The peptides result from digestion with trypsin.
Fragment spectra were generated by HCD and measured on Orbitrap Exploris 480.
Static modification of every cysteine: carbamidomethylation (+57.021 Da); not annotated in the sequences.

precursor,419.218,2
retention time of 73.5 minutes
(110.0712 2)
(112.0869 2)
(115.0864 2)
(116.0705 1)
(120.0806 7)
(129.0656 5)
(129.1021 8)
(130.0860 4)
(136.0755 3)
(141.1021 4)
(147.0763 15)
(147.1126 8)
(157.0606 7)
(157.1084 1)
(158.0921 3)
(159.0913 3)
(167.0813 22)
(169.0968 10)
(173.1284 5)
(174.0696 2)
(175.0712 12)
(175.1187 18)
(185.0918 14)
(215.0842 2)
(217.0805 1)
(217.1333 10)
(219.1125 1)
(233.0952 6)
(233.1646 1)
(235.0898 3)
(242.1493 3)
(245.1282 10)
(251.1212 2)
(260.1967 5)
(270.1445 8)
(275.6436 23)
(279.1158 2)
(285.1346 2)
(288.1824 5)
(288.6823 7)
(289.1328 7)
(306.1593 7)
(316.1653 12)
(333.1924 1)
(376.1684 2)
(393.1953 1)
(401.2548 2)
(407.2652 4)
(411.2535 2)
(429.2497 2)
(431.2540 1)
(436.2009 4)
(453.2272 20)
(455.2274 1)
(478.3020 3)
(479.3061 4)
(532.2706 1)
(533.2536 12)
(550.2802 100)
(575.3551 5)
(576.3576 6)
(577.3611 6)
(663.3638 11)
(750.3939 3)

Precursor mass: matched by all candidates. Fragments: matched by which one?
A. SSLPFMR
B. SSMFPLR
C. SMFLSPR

A, peptide SSLPFMR.

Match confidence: confident, 99%
Fragment ions: {"550.2802": "y(4)", "275.6436": "y(4)^2", "453.2272": "y(3)", "175.1187": "y(1)", "147.0763": "a(2)", "175.0712": "b(2)", "533.2536": "y(4)-17", "663.3638": "y(5)", "245.1282": "PF internal", "217.1333": "PF-28 internal", "270.1445": "b(3)-18", "120.0806": "imm. F", "157.0606": "b(2)-18", "289.1328": "y(2)-17", "306.1593": "y(2)", "436.2009": "y(3)-17", "158.0921": "y(1)-17", "750.3939": "y(6)", "251.1212": "FM-28 internal", "112.0869": "imm. R-17", "279.1158": "FM internal", "376.1684": "PFM internal", "157.1084": "y(1)-18", "532.2706": "b(5)"}